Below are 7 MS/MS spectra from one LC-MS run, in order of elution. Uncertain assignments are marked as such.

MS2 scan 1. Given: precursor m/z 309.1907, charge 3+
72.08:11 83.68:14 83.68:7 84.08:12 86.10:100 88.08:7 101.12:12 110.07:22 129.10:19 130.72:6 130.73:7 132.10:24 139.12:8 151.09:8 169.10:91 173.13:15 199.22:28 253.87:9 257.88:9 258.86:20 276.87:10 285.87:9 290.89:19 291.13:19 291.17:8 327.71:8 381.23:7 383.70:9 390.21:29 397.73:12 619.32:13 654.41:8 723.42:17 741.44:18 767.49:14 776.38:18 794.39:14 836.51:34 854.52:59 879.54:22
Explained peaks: y1 at 132.10, y5 at 654.41, y5^2 at 327.71, y6 at 767.49, y7 at 854.52, y7-H2O at 836.51, imm(K-NH3) at 84.08, imm(L/I) at 86.10, imm(H) at 110.07
Match: ASLKRHTL, probability 85%
Mods: none
Chemical formula: C40H72N14O11
Measured neutral mass: 924.550 Da

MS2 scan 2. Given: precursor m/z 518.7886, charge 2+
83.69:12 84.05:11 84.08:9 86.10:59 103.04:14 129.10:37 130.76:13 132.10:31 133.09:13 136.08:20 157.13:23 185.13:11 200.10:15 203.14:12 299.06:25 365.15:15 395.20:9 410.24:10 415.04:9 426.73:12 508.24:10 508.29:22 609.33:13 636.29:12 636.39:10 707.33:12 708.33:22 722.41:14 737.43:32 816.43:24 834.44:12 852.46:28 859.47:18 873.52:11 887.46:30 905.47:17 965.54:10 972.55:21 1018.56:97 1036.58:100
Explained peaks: y1 at 132.10, y2 at 203.14, y5 at 609.33, y6 at 722.41, b7 at 834.44, b8 at 905.47, b4-H2O at 410.24, b7-H2O at 816.43, b8-H2O at 887.46, parent at 1036.58, imm(E-H2O) at 84.05, imm(K-NH3) at 84.08, imm(L/I) at 86.10, imm(Y) at 136.08
Match: EGKIKYDAI, probability 85%
Mods: none
Chemical formula: C47H77N11O15
Measured neutral mass: 1035.563 Da
Another precursor seems to contribute: ALDTKIGRY (2+), giving b2 at 185.13, y3 at 395.20, y4 at 508.29, y5 at 636.39, y6 at 737.43, y7 at 852.46, y8 at 965.54

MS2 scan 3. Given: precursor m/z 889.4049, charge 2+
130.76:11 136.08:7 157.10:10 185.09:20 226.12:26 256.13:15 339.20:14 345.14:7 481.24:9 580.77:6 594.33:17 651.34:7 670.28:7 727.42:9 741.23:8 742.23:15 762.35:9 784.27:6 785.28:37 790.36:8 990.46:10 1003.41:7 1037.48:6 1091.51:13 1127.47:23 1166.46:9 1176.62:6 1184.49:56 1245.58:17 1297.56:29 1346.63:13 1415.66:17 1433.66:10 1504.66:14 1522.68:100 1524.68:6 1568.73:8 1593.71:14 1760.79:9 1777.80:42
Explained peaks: y2 at 345.14, y5 at 670.28, y10 at 1127.47, y11 at 1184.49, y12 at 1297.56, y14 at 1522.68, y15 at 1593.71, b2 at 185.09, b3 at 256.13, b5 at 481.24, b6 at 594.33, b7 at 651.34, b11 at 1037.48, b13 at 1245.58, b14 at 1346.63, b15 at 1433.66, y11-H2O at 1166.46, y14-H2O at 1504.66, b12-NH3 at 1091.51, b15-H2O at 1415.66, b16-NH3^2 at 790.36, a2 at 157.10, parent at 1777.80, PQ internal at 226.12, PQL internal at 339.20, imm(Y) at 136.08
Match: SPAPQLGPSSDAHTSYY, probability 99%
Mods: none
Chemical formula: C78H112N20O28
Measured neutral mass: 1776.795 Da

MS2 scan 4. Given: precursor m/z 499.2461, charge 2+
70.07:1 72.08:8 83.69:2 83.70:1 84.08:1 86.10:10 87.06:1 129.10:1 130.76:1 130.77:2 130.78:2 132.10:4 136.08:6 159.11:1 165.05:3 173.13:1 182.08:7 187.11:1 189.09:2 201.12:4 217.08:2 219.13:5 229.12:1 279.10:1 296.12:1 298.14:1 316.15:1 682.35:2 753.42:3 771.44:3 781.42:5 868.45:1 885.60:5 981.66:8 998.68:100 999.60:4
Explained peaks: none made
Match: no reliable match
Measured neutral mass: 996.478 Da

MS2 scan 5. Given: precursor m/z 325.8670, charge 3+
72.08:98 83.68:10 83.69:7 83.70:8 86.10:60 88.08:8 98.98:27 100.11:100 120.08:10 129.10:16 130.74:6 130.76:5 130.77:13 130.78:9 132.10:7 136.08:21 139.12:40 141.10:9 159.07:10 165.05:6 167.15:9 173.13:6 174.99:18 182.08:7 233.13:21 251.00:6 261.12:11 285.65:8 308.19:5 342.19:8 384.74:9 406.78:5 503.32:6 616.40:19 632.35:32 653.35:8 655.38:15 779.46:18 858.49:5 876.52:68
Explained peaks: y1 at 132.10, y4 at 503.32, y5 at 616.40, y6 at 779.46, y7 at 876.52, imm(V) at 72.08, imm(L/I) at 86.10, imm(Y) at 136.08
Match: VPYLKDKL, probability 95%
Mods: none
Chemical formula: C47H78N10O12
Measured neutral mass: 974.579 Da

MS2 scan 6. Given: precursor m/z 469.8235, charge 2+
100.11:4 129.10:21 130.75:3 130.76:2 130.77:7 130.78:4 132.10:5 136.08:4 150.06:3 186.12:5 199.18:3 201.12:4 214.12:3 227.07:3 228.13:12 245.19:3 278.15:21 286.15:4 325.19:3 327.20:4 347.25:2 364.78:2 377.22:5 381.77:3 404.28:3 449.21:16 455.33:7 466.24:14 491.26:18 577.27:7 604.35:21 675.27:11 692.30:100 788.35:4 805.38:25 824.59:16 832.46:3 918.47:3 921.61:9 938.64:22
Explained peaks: y1 at 132.10, y2 at 245.19, y7 at 824.59, b2 at 228.13, b7^2 at 404.28, parent at 938.64
Match: NLKKPILL, probability 30% / GKVKAPLLL, probability 10%
Different peptides fit this precursor.
Measured neutral mass: 937.632 Da
Another precursor seems to contribute: REYQDLLNVKM (3+), giving y1 at 150.06, y2 at 278.15, b2 at 286.15, y3 at 377.22, b3 at 449.21, y4 at 491.26, b4 at 577.27, y5 at 604.35, b5 at 692.30, b6 at 805.38, y7 at 832.46, b7 at 918.47

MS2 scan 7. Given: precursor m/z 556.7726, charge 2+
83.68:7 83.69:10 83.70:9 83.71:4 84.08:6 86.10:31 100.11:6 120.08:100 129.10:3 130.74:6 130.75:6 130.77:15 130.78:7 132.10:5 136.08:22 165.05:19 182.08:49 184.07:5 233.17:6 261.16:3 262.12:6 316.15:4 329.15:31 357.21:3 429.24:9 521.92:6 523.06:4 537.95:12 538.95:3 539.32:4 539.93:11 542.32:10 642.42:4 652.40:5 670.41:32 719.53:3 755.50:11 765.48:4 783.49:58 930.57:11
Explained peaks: none made
Match: none found
Measured neutral mass: 1111.531 Da

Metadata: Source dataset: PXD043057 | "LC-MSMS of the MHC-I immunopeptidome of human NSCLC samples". The origin of the sample is Homo sapiens. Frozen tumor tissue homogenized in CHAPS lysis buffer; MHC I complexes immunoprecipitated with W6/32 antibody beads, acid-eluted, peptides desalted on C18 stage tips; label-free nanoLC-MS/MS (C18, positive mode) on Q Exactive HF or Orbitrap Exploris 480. Sample conditions: material: lung tumor tissue; clinical group: non-small cell lung carcinoma; extract: MHC class I immunoprecipitation (W6/32), eluted peptides. No digest: the peptides were measured without adding a protease.